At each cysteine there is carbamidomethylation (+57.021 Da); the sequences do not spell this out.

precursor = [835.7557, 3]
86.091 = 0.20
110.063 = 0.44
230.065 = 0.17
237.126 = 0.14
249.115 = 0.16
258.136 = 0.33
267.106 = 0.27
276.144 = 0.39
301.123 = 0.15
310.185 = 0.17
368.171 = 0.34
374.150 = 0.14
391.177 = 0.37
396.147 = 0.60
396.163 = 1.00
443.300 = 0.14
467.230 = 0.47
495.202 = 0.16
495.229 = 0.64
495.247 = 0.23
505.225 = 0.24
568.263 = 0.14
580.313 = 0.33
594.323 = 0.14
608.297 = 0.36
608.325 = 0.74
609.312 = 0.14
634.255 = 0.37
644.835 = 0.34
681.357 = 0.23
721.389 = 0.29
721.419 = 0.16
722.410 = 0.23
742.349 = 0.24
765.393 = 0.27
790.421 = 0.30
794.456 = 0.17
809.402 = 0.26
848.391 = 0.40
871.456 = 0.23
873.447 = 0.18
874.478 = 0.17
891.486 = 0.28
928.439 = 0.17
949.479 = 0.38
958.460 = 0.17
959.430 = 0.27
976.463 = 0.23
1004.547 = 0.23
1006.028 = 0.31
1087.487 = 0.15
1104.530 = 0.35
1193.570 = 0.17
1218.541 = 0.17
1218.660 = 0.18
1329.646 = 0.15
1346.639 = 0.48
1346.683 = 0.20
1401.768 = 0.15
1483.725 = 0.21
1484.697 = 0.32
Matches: {"(pyro)-QFHVLLSTIHELQQTLENDEK": "confident, 99%"}
Modified residues: cyclisation to pyroglutamate on the N-terminus
Bonds covered: 11 of 20
Protein match: THO complex subunit 7 (THOC7, Q6I9Y2)
Species: Homo sapiens
Fragment assignments: y3 (391.177), y4 (505.225), y7 (848.391), y8 (976.463), y9 (1104.530), y10 2+ (609.312), y11 (1346.639), y12 (1483.725), y12 2+ (742.349), y16 2+ (949.479), y17 2+ (1006.028), b3 (396.163), b4 (495.229), b5 (608.325), b10 2+ (580.313), b11 2+ (644.835), b12 (1401.768), y3-NH3 (374.150), y8-H2O (958.460), y8-NH3 (959.430), y9-NH3 (1087.487), b7-H2O (790.421), b8-H2O (891.486), b9-H2O (1004.547), b15-NH3 2+ (871.456), a3 (368.171), internal-HE (267.106)

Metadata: Organism of origin: Homo sapiens. Sample conditions: strain: induced pluripotent stem cell line 606A1, passage 46; material: cell lysate. The proteins underwent trypsin digestion. Instrument = TripleTOF 5600.